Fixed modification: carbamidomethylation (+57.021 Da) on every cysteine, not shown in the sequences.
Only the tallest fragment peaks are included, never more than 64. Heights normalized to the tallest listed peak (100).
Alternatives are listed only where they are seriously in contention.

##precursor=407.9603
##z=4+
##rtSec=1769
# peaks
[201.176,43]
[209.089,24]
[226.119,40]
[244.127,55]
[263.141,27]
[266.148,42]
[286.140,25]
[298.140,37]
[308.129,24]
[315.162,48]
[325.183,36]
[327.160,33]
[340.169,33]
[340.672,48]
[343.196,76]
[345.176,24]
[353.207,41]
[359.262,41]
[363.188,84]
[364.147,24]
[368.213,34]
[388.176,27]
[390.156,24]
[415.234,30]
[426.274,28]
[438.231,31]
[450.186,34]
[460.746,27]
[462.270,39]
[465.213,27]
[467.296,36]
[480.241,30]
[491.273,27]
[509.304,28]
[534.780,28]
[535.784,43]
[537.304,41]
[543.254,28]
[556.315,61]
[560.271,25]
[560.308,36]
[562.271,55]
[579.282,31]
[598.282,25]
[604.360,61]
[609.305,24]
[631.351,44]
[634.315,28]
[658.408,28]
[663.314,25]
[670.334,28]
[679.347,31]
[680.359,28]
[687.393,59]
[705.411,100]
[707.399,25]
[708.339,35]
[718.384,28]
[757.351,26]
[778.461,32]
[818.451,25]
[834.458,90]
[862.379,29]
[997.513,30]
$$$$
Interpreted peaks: y3 +TDK = 363.188 | y4 +K = 491.273 | y5 +L = 604.360 | y6 +T = 705.411 | y6²⁺ = 353.207 | y7 +E = 834.458 | y8 +Y = 997.513 | y9²⁺ +A = 534.780 | y2-H2O = 244.127 | y3-H2O = 345.176 | y6-H2O = 687.393 | b5-H2O = 543.254 | int(DKV) = 343.196 | int(AYE) = 364.147 | int(KVAY) = 462.270
Proposed sequence: SMDKVAYETLKTDK (prob. 99%)
PTMs: none | Elemental formula: C70H117N17O25S | Theoretical neutral mass: 1627.8127 Da | Error: -0.4 ppm | Matched intensity: 32% | Cleavages seen: 7 of 13 | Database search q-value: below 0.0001 | Protein: YceI-like domain-containing protein (SAMN05444388_101123, A0A1M5FVS6) | Residues: 88-101 | Measured neutral mass: 1627.812 Da | Order not fixed by the main ion series: S1-V5, T12-K14

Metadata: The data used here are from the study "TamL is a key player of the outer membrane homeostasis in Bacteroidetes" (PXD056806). The sample was obtained from Flavobacterium johnsoniae. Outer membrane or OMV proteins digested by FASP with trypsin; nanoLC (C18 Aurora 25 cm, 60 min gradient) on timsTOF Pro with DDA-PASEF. The sample: medium: CYE medium. The protein sample was treated with trypsin for digestion. Instrument used: timsTOF Pro.